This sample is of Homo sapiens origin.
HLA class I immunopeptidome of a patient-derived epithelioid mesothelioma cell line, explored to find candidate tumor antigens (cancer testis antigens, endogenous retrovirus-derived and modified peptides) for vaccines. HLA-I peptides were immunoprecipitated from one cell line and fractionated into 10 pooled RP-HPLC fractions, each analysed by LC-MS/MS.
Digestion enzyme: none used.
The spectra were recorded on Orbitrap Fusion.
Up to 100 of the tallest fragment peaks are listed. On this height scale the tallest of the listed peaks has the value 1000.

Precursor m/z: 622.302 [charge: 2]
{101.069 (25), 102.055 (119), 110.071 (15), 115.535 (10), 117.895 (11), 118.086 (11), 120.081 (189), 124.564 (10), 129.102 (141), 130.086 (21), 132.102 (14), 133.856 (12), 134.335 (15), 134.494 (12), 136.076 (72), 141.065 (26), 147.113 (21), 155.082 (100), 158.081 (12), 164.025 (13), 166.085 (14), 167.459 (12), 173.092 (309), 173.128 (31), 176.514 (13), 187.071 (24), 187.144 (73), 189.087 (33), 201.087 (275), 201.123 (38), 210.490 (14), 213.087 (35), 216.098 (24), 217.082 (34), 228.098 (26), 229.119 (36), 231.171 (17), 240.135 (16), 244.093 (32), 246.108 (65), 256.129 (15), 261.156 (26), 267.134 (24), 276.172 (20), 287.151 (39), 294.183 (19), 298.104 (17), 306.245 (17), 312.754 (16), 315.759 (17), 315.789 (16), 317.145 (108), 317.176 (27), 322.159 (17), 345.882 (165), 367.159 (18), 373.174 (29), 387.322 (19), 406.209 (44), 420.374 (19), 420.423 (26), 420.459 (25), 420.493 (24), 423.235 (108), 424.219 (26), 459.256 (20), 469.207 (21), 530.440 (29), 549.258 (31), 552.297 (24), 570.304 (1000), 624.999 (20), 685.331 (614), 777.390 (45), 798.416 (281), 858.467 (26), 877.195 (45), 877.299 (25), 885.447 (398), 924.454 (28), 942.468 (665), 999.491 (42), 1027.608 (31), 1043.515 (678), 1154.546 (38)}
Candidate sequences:
* AETGSLDFRTF [99%]
PTMs: none
Monoisotopic mass: 1242.5881 Da
Cleavages seen: 9 of 10
Protein match: Palmitoyltransferase ZDHHC13 (ZDHHC13, Q8IUH4)
Location: 417-427
Taxon: Homo sapiens
Neutral mass: 1242.589 Da
Order not shown by the fragments: A1-E2
Explained peaks: immonium E at 102.06; immonium F at 120.08; y1+ at 166.09; a2+ at 173.09; int(SL-CO) at 173.13; b2+ at 201.09; int(SL) at 201.12; int(TGS-H2O) at 228.10; int(LD) at 229.12; int(TGS) at 246.11; y2+ at 267.13; int(GSLD) at 373.17; y3-NH3+ at 406.21; y3+ at 423.24; y4-H2O+ at 552.30; y4+ at 570.30; y5+ at 685.33; y6+ at 798.42; y7+ at 885.45; y8-H2O+ at 924.45; y8+ at 942.47; y9+ at 1043.52; y10-H2O+ at 1154.55